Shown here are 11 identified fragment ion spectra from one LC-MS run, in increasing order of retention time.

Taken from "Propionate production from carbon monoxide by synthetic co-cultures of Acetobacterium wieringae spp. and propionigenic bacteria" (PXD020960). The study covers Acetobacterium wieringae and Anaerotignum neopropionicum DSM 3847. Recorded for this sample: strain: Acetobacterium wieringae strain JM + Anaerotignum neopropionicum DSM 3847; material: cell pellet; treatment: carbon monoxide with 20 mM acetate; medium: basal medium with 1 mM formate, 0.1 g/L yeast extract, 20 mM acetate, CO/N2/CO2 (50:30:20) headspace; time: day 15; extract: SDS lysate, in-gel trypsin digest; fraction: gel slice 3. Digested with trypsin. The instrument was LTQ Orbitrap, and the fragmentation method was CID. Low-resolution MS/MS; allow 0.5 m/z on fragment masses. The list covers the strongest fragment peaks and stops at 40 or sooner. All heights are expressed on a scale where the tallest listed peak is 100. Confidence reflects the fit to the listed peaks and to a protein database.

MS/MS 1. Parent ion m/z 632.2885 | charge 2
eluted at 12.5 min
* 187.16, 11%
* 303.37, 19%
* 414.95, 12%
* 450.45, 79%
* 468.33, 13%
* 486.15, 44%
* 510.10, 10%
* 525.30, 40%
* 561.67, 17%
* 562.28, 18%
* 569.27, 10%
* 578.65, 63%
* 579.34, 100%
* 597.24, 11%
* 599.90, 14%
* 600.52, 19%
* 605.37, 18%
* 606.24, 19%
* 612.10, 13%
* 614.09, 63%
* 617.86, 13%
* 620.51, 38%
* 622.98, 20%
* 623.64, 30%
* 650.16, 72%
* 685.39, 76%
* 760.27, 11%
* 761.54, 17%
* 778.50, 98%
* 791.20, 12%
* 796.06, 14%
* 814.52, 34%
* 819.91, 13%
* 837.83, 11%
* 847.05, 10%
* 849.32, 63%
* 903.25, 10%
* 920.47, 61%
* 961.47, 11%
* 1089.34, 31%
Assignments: 303.37 [y(2)] | 450.45 [y(3)] | 579.34 [y(4)] | 650.16 [y(5)] | 778.50 [y(6)] | 849.32 [y(7)] | 920.47 [y(8)] | 525.30 [y(9)²⁺] | 486.15 [b(5)] | 614.09 [b(6)] | 685.39 [b(7)] | 814.52 [b(8)] | 961.47 [b(9)] | 1089.34 [b(10)] | 562.28 [y(4)-NH3] | 468.33 [b(5)-H2O] | 597.24 [b(6)-NH3] | 187.16 [a(2)] | 623.64 [p-H2O²⁺]
Best candidate: DVEAAQAEM[+15.9949]QR
Est. probability: 99%
PTMs: oxidation on M9
Chemical formula: C49H82N16O21S
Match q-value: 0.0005

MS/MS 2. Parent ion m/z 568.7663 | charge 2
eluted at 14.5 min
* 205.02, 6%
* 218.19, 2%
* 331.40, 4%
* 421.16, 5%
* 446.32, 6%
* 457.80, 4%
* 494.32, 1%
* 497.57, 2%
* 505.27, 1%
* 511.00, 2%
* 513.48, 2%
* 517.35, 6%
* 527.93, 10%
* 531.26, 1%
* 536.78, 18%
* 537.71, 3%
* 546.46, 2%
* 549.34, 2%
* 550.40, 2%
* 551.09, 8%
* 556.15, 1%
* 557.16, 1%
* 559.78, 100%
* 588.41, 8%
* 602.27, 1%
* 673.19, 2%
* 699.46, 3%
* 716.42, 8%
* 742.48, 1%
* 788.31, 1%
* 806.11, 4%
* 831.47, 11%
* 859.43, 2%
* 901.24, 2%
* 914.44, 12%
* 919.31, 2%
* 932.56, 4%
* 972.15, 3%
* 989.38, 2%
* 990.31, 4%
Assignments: 218.19 [y(2)] | 331.40 [y(3)] | 446.32 [y(4)] | 517.35 [y(5)] | 588.41 [y(6)] | 716.42 [y(7)] | 831.47 [y(8)] | 932.56 [y(9)] | 205.02 [b(2)] | 421.16 [b(4)] | 549.34 [b(5)] | 919.31 [b(9)] | 990.31 [b(10)] | 699.46 [y(7)-NH3] | 914.44 [y(9)-H2O] | 457.80 [y(9)-H2O²⁺] | 673.19 [b(7)-H2O] | 901.24 [b(9)-H2O] | 559.78 [p-H2O²⁺]
Best candidate: M[+15.9949]GTDQAADLAK
Est. probability: 99%
PTMs: oxidation on M1
Chemical formula: C45H77N13O19S
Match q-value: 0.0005

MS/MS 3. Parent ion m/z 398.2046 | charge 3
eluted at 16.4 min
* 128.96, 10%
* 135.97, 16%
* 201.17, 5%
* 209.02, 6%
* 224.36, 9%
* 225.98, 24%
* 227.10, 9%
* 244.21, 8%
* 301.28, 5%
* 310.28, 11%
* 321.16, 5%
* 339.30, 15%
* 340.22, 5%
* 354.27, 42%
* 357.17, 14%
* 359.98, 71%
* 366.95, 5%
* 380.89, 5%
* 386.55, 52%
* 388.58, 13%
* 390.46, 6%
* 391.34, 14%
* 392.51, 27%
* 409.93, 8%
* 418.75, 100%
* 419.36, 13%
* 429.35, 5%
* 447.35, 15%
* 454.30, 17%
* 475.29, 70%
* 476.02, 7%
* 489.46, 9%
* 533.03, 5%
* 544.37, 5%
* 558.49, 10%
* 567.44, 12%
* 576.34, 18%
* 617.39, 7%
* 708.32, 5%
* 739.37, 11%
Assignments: 310.28 [y(2)] | 447.35 [y(3)] | 224.36 [y(3)²⁺] | 576.34 [y(4)] | 739.37 [y(5)] | 418.75 [y(6)²⁺] | 475.29 [y(7)²⁺] | 359.98 [y(8)³⁺] | 244.21 [b(2)] | 357.17 [b(3)] | 454.30 [b(4)] | 617.39 [b(5)] | 429.35 [y(3)-H2O] | 409.93 [y(6)-H2O²⁺] | 339.30 [b(3)-H2O] | 392.51 [p-H2O³⁺]
Best candidate: DKIPYEHYK
Est. probability: 99%
PTMs: none
Chemical formula: C56H81N13O16
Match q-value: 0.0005

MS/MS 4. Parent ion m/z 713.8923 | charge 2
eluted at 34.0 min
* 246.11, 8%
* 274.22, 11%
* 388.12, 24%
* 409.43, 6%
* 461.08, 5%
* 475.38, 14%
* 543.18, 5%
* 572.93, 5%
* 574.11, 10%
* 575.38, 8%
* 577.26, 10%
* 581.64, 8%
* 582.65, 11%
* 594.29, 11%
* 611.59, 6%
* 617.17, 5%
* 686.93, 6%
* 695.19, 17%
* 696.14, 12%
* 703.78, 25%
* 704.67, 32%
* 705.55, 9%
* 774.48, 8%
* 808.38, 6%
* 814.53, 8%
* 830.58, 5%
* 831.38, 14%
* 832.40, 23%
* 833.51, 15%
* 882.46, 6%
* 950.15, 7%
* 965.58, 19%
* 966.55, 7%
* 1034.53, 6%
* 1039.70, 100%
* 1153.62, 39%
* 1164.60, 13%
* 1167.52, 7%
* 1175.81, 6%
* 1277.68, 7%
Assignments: 814.53 [y(8)] | 1039.70 [y(10)] | 1153.62 [y(11)] | 577.26 [y(11)²⁺] | 274.22 [b(2)] | 388.12 [b(3)] | 882.46 [b(8)] | 1167.52 [b(11)] | 695.19 [b(6)-NH3] | 246.11 [a(2)] | 704.67 [p-H2O²⁺]
Best candidate: C[+57.0215]LNPQVGIEGVIK
Est. probability: 90%
PTMs: carbamidomethylation on C1
Chemical formula: C62H107N17O19S
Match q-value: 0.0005

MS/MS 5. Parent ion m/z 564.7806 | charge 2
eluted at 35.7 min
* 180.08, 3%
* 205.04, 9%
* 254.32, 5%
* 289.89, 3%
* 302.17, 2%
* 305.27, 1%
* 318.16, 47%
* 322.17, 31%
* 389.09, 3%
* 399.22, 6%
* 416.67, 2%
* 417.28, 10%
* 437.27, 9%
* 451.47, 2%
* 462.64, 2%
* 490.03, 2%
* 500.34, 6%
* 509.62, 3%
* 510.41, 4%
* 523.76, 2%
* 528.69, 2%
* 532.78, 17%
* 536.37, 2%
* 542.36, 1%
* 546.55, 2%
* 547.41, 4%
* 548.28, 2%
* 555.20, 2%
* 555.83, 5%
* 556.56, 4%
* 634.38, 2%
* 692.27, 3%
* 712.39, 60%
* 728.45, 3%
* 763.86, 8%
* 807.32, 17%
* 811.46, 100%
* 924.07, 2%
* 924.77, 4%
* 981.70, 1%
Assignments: 322.17 [y(2)] | 437.27 [y(3)] | 712.39 [y(5)] | 811.46 [y(6)] | 205.04 [b(2)] | 318.16 [b(3)] | 417.28 [b(4)] | 692.27 [b(6)] | 807.32 [b(7)] | 305.27 [y(2)-NH3] | 399.22 [b(4)-H2O] | 536.37 [a(5)] | 555.83 [p-H2O²⁺]
Best candidate: M[+15.9949]GIVFQDFR
Est. probability: 99%
PTMs: oxidation on M1
Chemical formula: C51H77N13O14S
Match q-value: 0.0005

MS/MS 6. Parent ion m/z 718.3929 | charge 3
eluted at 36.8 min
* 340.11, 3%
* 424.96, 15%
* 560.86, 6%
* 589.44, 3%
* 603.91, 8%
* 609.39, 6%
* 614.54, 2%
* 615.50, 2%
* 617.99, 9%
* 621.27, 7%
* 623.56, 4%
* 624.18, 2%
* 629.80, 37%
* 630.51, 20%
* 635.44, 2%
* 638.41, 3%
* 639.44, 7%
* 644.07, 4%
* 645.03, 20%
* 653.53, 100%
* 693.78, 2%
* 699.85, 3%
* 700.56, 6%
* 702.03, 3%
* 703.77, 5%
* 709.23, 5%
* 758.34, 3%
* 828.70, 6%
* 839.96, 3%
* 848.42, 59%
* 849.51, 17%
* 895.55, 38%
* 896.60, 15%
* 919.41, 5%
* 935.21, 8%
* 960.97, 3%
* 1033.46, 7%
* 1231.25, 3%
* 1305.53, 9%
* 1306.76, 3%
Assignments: 638.41 [y(5)] | 848.42 [y(7)] | 424.96 [y(7)²⁺] | 919.41 [y(8)] | 1033.46 [y(9)] | 629.80 [y(11)²⁺] | 703.77 [y(12)²⁺] | 935.21 [y(16)²⁺] | 895.55 [b(9)] | 560.86 [b(11)²⁺] | 617.99 [b(12)²⁺] | 1305.53 [b(13)] | 653.53 [b(13)²⁺] | 702.03 [b(14)²⁺] | 758.34 [b(15)²⁺] | 839.96 [b(16)²⁺] | 960.97 [b(18)²⁺] | 645.03 [b(13)-NH3²⁺] | 849.51 [y(7) iso1]
Best candidate: AGGVNVHLFPQNAPIYIQSK
Est. probability: 99%
PTMs: none
Chemical formula: C99H153N27O27
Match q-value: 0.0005

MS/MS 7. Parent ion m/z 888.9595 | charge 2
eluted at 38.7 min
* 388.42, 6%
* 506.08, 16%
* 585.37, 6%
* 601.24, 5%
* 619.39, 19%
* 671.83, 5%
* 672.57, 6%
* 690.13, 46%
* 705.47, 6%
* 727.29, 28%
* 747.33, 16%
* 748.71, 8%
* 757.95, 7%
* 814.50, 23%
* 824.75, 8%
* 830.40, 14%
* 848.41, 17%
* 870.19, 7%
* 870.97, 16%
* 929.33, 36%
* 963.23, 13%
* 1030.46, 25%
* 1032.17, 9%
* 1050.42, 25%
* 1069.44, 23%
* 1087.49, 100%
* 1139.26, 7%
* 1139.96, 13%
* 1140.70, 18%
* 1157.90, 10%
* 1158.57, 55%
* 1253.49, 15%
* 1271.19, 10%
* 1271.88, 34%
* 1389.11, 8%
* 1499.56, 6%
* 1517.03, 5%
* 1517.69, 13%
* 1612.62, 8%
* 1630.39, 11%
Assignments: 388.42 [y(3)] | 727.29 [y(6)] | 814.50 [y(7)] | 929.33 [y(8)] | 1030.46 [y(9)] | 1087.49 [y(10)] | 1158.57 [y(11)] | 1271.88 [y(12)] | 757.95 [y(15)²⁺] | 506.08 [b(5)] | 619.39 [b(6)] | 690.13 [b(7)] | 747.33 [b(8)] | 848.41 [b(9)] | 963.23 [b(10)] | 1050.42 [b(11)] | 1517.69 [b(15)] | 1069.44 [y(10)-H2O] | 1253.49 [y(12)-H2O] | 705.47 [y(14)-H2O²⁺] | 748.71 [y(15)-H2O²⁺] | 601.24 [b(6)-H2O] | 830.40 [b(9)-H2O] | 1499.56 [b(15)-H2O] | 1612.62 [b(16)-H2O]
Best candidate: DFSGVIAGTDSPELQLK
Est. probability: 99%
PTMs: none
Chemical formula: C78H125N19O28
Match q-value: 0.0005

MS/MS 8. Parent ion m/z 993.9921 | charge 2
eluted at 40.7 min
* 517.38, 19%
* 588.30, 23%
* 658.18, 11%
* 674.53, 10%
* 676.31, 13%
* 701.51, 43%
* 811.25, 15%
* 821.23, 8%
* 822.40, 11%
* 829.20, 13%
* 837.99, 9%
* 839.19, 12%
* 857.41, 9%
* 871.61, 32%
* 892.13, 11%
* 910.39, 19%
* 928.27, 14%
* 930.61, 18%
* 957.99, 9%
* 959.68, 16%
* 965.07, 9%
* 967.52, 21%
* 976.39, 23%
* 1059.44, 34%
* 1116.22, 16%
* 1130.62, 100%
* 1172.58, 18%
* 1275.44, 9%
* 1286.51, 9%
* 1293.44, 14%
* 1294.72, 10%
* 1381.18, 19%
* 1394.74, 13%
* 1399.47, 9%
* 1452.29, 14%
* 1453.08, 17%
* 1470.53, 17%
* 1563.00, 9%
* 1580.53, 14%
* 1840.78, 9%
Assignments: 517.38 [y(5)] | 588.30 [y(6)] | 701.51 [y(7)] | 871.61 [y(9)] | 1059.44 [y(11)] | 1130.62 [y(12)] | 1293.44 [y(13)] | 1394.74 [y(14)] | 857.41 [b(8)] | 928.27 [b(9)] | 1116.22 [b(11)] | 1286.51 [b(13)] | 1399.47 [b(14)] | 1470.53 [b(15)] | 1840.78 [b(19)] | 676.31 [b(7)-H2O] | 839.19 [b(8)-H2O] | 910.39 [b(9)-H2O] | 829.20 [a(8)]
Best candidate: EFGGSDTYATSGILAGALEK
Est. probability: 90%
PTMs: none
Chemical formula: C87H135N21O32
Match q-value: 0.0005

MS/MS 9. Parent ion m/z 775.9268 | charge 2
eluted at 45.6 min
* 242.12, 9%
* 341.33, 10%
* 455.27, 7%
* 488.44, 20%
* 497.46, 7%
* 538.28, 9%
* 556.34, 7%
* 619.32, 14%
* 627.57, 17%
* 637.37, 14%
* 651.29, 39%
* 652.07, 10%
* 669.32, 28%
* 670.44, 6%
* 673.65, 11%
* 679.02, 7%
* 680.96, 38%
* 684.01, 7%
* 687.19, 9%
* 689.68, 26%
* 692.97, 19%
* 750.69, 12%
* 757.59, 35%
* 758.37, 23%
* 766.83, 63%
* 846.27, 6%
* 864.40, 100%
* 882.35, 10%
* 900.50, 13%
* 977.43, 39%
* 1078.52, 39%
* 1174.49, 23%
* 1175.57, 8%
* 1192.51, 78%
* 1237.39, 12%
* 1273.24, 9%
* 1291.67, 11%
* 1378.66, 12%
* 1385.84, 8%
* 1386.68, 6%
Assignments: 488.44 [y(4)] | 651.29 [y(5)] | 864.40 [y(7)] | 977.43 [y(8)] | 1078.52 [y(9)] | 1192.51 [y(10)] | 1378.66 [y(12)] | 689.68 [y(12)²⁺] | 687.19 [b(7)] | 900.50 [b(9)] | 846.27 [y(7)-H2O] | 1174.49 [y(10)-H2O] | 637.37 [y(11)-H2O²⁺] | 680.96 [y(12)-H2O²⁺] | 455.27 [b(5)-H2O] | 556.34 [b(6)-H2O] | 669.32 [b(7)-H2O] | 882.35 [b(9)-H2O] | 242.12 [b(3)-H2O or y(2)-H2O] | 1291.67 [y(11) or b(12)] | 766.83 [p-H2O²⁺] | 670.44 [b(7)-H2O iso1] | 1175.57 [y(10)-H2O iso1]
Best candidate: TASVNTINVYDLLK
Est. probability: 99%
PTMs: none
Chemical formula: C69H115N17O23
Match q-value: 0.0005

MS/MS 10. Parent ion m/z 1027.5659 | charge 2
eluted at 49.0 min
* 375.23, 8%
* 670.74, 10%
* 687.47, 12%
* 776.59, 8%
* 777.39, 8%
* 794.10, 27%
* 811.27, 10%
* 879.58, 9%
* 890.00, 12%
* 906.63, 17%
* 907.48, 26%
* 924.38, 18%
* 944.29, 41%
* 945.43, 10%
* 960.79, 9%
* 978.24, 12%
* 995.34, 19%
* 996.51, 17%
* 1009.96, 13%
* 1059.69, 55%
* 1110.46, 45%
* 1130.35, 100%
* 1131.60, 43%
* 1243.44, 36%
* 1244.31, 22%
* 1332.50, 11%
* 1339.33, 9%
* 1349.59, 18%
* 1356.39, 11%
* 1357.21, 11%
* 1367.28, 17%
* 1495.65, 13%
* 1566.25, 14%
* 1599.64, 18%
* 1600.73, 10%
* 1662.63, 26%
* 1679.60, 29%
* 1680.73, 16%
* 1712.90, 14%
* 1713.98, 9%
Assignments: 375.23 [y(3)] | 687.47 [y(6)] | 944.29 [y(9)] | 1059.69 [y(10)] | 1130.35 [y(11)] | 1243.44 [y(12)] | 1356.39 [y(13)] | 1599.64 [y(15)] | 1712.90 [y(16)] | 811.27 [b(8)] | 924.38 [b(9)] | 995.34 [b(10)] | 1110.46 [b(11)] | 1367.28 [b(14)] | 1495.65 [b(15)] | 1679.60 [b(17)] | 794.10 [b(8)-NH3] | 907.48 [b(9)-NH3] | 1349.59 [b(14)-H2O] | 1662.63 [b(17)-NH3] | 978.24 [b(10)-NH3 or y(19)²⁺] | 945.43 [y(9) iso1] | 1244.31 [y(12) iso1] | 1357.21 [y(13) iso1] | 1600.73 [y(15) iso1] | 1680.73 [b(17) iso1] | 1713.98 [y(16) iso1]
Best candidate: VNGALNELIADGTVQAIIDK
Est. probability: 99%
PTMs: none
Chemical formula: C89H152N24O31
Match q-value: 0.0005

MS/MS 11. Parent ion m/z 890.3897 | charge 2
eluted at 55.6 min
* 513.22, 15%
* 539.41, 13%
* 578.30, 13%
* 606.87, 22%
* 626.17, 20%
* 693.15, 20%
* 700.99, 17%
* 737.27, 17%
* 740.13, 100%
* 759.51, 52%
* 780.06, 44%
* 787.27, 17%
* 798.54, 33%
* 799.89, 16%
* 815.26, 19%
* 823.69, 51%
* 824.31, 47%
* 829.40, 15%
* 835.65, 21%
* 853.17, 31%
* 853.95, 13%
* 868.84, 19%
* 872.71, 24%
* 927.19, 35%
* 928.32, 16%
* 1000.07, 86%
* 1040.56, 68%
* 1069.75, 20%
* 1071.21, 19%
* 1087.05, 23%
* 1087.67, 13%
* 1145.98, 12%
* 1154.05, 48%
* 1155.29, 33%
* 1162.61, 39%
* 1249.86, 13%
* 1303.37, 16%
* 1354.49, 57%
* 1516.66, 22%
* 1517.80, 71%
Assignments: 626.17 [y(5)] | 740.13 [y(6)] | 853.17 [y(7)] | 1000.07 [y(8)] | 578.30 [b(5)] | 693.15 [b(6)] | 780.06 [b(7)] | 927.19 [b(8)] | 1354.49 [b(12)] | 928.32 [b(8) iso1]
Best candidate: ISDDFDSFLNSLYED
Est. probability: 99%
PTMs: none
Chemical formula: C79H110N16O31
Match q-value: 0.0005